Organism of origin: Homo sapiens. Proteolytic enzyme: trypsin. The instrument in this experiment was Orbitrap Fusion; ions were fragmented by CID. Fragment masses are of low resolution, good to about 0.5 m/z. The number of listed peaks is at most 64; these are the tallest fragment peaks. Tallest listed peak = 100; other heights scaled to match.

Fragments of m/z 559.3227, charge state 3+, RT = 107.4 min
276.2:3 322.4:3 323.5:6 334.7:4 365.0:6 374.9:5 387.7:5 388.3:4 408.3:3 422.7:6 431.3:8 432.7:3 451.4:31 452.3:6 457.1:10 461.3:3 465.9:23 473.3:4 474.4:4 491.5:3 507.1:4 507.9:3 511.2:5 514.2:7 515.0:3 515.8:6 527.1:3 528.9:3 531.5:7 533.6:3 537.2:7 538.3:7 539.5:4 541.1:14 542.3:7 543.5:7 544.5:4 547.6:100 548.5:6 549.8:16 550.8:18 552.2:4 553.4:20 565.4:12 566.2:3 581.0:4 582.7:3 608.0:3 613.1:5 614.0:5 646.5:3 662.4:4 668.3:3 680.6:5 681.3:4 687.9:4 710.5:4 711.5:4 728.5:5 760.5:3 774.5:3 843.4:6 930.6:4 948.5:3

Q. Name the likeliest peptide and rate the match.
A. (+304.21)-DLLQSSYNK(+304.21)
Reliability: 0.99

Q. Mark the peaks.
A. 431.3 = b5(2+) | 451.4 = y1 | 452.3 = y1 iso1 | 465.9 = b6-H2O(2+) | 547.6 = b7-H2O(2+) or y2-H2O | 553.4 = precursor-H2O(3+) | 565.4 = y2 | 566.2 = y2 iso1 | 646.5 = b3 | 728.5 = y3 | 774.5 = b4 | 948.5 = b6